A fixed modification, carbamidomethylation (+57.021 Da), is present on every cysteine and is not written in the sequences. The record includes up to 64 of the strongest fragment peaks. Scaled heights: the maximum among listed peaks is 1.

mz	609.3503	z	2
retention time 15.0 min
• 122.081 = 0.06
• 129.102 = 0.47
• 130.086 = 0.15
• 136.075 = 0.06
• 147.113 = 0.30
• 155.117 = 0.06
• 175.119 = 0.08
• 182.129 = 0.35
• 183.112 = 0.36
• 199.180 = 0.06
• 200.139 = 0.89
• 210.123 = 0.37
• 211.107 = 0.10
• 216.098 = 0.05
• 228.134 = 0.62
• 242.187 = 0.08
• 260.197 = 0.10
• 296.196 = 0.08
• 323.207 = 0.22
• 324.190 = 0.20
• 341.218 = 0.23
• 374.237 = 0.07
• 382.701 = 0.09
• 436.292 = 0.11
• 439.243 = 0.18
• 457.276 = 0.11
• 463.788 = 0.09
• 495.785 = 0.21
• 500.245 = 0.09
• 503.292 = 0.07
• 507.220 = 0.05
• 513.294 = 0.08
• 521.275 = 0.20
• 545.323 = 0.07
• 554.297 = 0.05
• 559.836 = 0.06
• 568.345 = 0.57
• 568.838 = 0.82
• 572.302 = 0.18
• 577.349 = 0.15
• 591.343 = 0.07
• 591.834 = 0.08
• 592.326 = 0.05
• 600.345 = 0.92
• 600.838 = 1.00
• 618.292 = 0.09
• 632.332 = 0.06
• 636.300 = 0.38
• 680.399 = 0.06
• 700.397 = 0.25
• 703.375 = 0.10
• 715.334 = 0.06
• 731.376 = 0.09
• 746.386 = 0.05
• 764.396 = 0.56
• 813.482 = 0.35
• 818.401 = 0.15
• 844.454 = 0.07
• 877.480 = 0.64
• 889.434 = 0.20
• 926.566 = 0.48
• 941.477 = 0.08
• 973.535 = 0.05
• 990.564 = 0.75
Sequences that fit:
- QVILKDM[Oxidation]NLK 0.99
Mass error: +0.9 ppm | Cleavages seen: 9 of 9 | Precursor neutral mass: 1216.686 Da | Peptide ends: one end was not made by the enzyme
Labelled peaks:
• 122.081 = 0.06 unassigned
• 129.102 = 0.47 y1-H2O
• 130.086 = 0.15 y1-NH3
• 136.075 = 0.06 unassigned
• 147.113 = 0.30 y1
• 155.117 = 0.06 unassigned
• 175.119 = 0.08 unassigned
• 182.129 = 0.35 unassigned
• 183.112 = 0.36 unassigned
• 199.180 = 0.06 unassigned
• 200.139 = 0.89 a2
• 210.123 = 0.37 b2-H2O
• 211.107 = 0.10 b2-NH3
• 216.098 = 0.05 unassigned
• 228.134 = 0.62 b2
• 242.187 = 0.08 y2-H2O
• 260.197 = 0.10 y2
• 296.196 = 0.08 unassigned
• 323.207 = 0.22 b3-H2O
• 324.190 = 0.20 b3-NH3
• 341.218 = 0.23 b3
• 374.237 = 0.07 y3
• 382.701 = 0.09 y6^2+
• 436.292 = 0.11 b4-H2O
• 439.243 = 0.18 y7^2+
• 457.276 = 0.11 y4-CH4SO
• 463.788 = 0.09 y8-CH4SO^2+
• 495.785 = 0.21 y8^2+
• 500.245 = 0.09 unassigned
• 503.292 = 0.07 unassigned
• 507.220 = 0.05 unassigned
• 513.294 = 0.08 unassigned
• 521.275 = 0.20 y4
• 545.323 = 0.07 y9^2+
• 554.297 = 0.05 unassigned
• 559.836 = 0.06 unassigned
• 568.345 = 0.57 unassigned
• 568.838 = 0.82 unassigned
• 572.302 = 0.18 y5-CH4SO
• 577.349 = 0.15 prec-CH4SO^2+
• 591.343 = 0.07 unassigned
• 591.834 = 0.08 unassigned
• 592.326 = 0.05 unassigned
• 600.345 = 0.92 prec-H2O^2+
• 600.838 = 1.00 prec-NH3^2+
• 618.292 = 0.09 y5-H2O
• 632.332 = 0.06 unassigned
• 636.300 = 0.38 y5
• 680.399 = 0.06 b6-NH3
• 700.397 = 0.25 y6-CH4SO
• 703.375 = 0.10 unassigned
• 715.334 = 0.06 unassigned
• 731.376 = 0.09 unassigned
• 746.386 = 0.05 y6-H2O
• 764.396 = 0.56 y6
• 813.482 = 0.35 y7-CH4SO
• 818.401 = 0.15 unassigned
• 844.454 = 0.07 b7
• 877.480 = 0.64 y7
• 889.434 = 0.20 unassigned
• 926.566 = 0.48 y8-CH4SO
• 941.477 = 0.08 b8-NH3
• 973.535 = 0.05 y8-NH3
• 990.564 = 0.75 y8

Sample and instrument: enzyme=trypsin. Fragmentation | HCD.